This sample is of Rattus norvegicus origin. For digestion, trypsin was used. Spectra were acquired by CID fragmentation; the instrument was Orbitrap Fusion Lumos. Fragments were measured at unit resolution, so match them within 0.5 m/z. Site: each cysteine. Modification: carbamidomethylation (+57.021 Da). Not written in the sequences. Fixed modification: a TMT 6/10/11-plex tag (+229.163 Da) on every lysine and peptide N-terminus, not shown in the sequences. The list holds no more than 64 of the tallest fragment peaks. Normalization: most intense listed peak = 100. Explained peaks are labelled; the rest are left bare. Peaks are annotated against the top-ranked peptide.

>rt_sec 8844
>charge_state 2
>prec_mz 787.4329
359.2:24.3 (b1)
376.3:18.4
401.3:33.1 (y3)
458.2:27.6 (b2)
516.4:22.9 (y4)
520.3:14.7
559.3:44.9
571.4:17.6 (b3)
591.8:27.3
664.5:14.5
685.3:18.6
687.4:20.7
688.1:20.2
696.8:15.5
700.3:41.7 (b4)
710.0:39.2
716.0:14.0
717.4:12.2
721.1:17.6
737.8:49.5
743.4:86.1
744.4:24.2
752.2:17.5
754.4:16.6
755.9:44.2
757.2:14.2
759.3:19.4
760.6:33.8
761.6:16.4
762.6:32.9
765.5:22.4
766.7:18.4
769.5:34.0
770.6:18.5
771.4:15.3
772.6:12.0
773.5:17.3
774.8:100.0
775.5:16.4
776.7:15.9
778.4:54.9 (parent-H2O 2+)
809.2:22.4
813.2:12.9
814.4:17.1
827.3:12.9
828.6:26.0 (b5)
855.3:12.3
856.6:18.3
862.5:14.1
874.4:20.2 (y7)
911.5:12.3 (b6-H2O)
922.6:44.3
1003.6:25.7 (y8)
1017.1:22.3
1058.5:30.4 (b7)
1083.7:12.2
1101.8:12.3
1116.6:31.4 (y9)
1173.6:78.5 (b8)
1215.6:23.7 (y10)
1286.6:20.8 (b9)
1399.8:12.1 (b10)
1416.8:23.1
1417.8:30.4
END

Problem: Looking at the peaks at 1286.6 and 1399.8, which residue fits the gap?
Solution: The residue matching the gap of 113.2 is leucine or isoleucine (L/I), residue mass 113.1.

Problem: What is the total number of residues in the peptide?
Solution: A total of 11 residues.

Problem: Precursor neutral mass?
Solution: The calculation (m/z − 1.00728) × 2 returns 1572.851 Da.

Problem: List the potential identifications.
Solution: EVIEQTEDIIR (confident, 99%)

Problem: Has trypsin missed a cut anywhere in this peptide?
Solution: Missed cleavages: none.

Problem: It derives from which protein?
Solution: Exocyst complex component 6 (Exoc6, O54923), residues 107 to 117.

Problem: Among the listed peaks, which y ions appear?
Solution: y3, y4, y7, y8, y9 and y10.

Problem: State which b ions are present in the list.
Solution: b1, b2, b3, b4, b5, b7, b8, b9 and b10.